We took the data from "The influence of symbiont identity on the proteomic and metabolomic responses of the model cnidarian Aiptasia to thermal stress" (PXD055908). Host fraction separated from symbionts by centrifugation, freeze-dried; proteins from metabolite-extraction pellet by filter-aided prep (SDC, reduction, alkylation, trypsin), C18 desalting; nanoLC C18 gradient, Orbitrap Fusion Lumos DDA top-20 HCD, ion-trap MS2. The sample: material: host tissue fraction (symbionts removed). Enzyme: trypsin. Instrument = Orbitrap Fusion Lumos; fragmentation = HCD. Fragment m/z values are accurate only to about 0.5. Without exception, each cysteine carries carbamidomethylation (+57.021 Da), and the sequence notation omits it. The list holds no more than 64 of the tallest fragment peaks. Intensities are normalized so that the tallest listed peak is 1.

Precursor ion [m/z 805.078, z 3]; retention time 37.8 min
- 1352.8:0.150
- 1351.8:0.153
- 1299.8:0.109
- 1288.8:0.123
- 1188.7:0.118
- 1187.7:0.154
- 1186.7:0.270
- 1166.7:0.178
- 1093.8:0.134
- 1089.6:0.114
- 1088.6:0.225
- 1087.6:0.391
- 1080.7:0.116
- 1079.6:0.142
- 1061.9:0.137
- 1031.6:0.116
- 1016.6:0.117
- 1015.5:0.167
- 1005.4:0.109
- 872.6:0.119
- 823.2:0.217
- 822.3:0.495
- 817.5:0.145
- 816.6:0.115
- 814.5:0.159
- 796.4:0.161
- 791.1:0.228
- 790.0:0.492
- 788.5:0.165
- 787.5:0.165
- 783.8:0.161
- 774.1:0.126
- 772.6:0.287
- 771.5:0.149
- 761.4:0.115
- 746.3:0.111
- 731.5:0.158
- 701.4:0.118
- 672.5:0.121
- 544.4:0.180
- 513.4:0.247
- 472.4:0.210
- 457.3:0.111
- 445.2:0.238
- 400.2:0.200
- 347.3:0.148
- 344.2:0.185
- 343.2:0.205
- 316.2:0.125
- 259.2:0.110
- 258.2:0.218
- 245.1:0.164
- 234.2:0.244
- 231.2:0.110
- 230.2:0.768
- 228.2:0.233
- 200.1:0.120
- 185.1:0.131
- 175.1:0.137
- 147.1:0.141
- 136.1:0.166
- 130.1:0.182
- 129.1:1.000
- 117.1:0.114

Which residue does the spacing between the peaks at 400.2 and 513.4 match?
Observed 113.2, residue mass 113.1, matched to leucine or isoleucine (L/I).

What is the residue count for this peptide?
Residue count: 21.

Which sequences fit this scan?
{"VKDAEEVPM(+15.99)VLVGNKCDLPQR": "99%"}

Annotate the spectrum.
y1 at 175.1 | b2 at 228.2 | b3 at 343.2 | y3 at 400.2 | y4 at 513.4 | y9 2+ at 544.4 | b6 at 672.5 | b7 at 771.5 | y6 at 788.5 | y14 2+ at 822.3 | b9 at 1015.5 | b9 isotope at 1016.6 | y9 at 1087.6 | y9 isotope at 1088.6 | y19 2+ at 1093.8 | y10 at 1186.7 | y10 isotope at 1187.7 | y11 at 1299.8

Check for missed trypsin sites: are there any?
Missed after K2 and K15; count 2.

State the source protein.
small monomeric GTPase (A0A913X460), residues 103 to 123.